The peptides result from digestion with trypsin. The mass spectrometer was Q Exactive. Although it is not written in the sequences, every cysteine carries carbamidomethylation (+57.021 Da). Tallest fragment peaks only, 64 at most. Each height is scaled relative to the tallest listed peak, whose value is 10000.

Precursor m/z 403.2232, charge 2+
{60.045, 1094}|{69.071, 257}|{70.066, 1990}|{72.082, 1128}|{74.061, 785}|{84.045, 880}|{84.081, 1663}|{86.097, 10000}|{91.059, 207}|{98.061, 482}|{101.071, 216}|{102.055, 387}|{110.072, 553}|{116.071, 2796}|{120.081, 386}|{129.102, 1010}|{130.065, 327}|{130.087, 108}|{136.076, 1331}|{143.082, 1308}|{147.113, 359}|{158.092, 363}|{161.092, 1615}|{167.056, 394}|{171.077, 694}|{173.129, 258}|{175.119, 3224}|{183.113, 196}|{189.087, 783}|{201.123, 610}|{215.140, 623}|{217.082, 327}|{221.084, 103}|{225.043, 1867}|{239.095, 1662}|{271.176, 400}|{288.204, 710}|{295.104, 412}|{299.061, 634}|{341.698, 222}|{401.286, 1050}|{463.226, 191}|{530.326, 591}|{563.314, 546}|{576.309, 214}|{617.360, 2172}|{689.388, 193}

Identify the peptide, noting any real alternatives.
* STSEILR (very high, 99%)

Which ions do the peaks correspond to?
- y1, 175.119
- y2, 288.204
- y3, 401.286
- y4, 530.326
- y5, 617.360
- b2, 189.087
- y1-NH3, 158.092
- y2-NH3, 271.176
- b2-H2O, 171.077
- a1, 60.045
- a2, 161.092
- int(SE), 217.082
- Imm-T, 74.061
- Imm-E-H2O, 84.045
- Imm-L/I, 86.097
- Imm-E, 102.055

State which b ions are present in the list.
b2.

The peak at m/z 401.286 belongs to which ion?
m/z 401.286, ion y3, the last 3 residues (ILR), charge 1+.

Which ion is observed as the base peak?
m/z 86.097 is Imm-L/I: the immonium ion of leucine or isoleucine.

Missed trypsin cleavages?
It has none.